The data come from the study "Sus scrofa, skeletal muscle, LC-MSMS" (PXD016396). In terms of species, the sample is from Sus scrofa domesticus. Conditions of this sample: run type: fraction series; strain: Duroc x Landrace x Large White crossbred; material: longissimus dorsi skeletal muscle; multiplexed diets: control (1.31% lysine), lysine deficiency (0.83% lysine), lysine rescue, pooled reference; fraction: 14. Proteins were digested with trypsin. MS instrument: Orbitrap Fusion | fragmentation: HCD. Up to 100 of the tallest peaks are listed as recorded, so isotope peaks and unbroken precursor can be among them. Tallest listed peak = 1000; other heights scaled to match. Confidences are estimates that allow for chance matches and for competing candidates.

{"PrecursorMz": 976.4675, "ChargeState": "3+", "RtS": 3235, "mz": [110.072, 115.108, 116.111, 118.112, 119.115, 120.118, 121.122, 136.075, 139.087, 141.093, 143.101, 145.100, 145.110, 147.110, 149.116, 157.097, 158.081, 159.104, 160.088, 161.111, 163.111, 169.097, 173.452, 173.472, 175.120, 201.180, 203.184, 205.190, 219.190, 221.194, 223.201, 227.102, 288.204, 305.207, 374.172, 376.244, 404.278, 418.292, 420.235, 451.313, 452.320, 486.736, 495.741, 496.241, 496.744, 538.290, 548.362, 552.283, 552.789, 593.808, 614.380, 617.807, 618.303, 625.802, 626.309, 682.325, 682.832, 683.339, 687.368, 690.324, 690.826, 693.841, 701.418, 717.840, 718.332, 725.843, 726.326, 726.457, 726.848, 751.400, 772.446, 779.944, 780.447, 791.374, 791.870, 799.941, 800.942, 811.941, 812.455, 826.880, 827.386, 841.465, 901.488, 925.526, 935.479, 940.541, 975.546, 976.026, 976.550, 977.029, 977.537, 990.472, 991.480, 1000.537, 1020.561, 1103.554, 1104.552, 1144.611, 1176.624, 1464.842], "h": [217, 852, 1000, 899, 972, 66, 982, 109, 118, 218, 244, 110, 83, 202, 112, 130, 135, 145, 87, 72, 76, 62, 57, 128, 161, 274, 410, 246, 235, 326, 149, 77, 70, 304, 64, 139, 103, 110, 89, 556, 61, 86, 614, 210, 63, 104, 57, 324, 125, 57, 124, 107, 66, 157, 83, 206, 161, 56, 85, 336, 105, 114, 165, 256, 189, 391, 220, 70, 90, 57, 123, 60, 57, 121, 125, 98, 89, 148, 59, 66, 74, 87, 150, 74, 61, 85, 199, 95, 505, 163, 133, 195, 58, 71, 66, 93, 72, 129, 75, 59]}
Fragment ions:
451.313	y1
614.380	y2
701.418	y3
772.446	y4
901.488	y5
1000.537	y6
1144.611	y8
376.244	b1
687.368	b4
990.472	b7
495.741	b7++
1103.554	b8
552.283	b8++
625.802	b9++
690.324	b10++
725.843	b11++
791.374	b12++
826.880	b13++
486.736	b7-H2O++
110.072	Imm-H
136.075	Imm-Y
115.108	reporter ion
116.111	reporter ion
118.112	reporter ion
119.115	reporter ion
120.118	reporter ion
121.122	reporter ion
452.320	y1 isotope
496.241	b7++ isotope
496.744	b7++ 2nd isotope
552.789	b8++ isotope
626.309	b9++ isotope
690.826	b10++ isotope
791.870	b12++ isotope
827.386	b13++ isotope
991.480	b7 isotope
1104.552	b8 isotope
Match: [+304.2054]-ASSHSTDLM[+15.9949]EAMAMGSVEASYK[+304.2054] (prob. 50%); else [+304.2054]-ASSHSTDLMEAM[+15.9949]AMGSVEASYK[+304.2054] (prob. 40%); else [+304.2054]-ASSHSTDLMEAMAM[+15.9949]GSVEASYK[+304.2054] (prob. 5%)
The fragments leave the site open.
Protein match: Multifunctional fusion protein (PKM, A0A8D0Y5R0); Residues: 1007-1028; Protein's organism: Sus scrofa